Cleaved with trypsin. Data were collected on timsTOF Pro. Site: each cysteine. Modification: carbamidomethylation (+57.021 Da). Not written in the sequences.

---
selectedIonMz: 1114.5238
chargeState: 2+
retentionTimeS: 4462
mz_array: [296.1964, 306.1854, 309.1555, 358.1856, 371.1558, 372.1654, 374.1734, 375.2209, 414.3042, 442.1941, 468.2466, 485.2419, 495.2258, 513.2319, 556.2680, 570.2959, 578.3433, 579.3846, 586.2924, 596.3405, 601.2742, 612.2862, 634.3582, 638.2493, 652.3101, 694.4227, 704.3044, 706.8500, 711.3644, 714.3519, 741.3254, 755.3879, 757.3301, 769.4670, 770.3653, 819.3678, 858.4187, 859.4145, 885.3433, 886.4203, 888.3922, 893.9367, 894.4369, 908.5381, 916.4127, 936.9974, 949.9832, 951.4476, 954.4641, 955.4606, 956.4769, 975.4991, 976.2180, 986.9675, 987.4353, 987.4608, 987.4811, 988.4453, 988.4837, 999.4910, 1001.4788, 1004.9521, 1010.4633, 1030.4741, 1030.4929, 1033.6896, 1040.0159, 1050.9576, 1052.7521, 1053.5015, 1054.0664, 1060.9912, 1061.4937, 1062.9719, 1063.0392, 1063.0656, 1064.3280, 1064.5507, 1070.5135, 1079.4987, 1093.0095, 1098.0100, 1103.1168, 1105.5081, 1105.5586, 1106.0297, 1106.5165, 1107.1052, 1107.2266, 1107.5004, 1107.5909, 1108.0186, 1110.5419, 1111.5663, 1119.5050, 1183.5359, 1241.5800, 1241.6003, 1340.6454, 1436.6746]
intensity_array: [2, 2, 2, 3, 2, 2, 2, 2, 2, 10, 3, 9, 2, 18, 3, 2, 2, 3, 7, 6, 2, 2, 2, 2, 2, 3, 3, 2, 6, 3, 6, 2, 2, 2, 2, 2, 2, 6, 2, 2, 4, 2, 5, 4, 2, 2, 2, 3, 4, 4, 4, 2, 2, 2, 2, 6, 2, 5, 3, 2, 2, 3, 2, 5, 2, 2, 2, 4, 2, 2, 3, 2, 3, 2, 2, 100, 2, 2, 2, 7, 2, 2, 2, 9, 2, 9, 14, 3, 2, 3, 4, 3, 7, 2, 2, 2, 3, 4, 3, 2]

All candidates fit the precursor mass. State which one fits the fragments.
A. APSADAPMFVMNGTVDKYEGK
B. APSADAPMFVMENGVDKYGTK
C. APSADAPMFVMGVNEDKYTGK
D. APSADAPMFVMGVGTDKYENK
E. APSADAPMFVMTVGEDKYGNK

Final answer: C, APSADAPMFVMGVNEDKYTGK. Matched b and y ions: 13 for A, 16 for B, 18 for C, 15 for D and 13 for E.

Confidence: very high
Peak labels: 309.1555: b4-H2O, 371.1558: PSAD internal, 442.1941: b5, 468.2466: y4, 495.2258: b6-H2O, 513.2319: b6, 596.3405: y5, 612.2862: y11-H2O^2+, 711.3644: y6, 741.3254: b8, 858.4187: y15^2+, 888.3922: b9, 893.9367: y16^2+, 894.4369: y16^2+ isotope, 951.4476: y17^2+, 954.4641: y8, 986.9675: y18^2+, 987.4608: b10, 1030.4741: y19^2+, 1053.5015: y9, 1105.5081: p-H2O^2+, 1106.0297: p-NH3^2+, 1110.5419: y10, 1241.5800: y11, 1340.6454: y12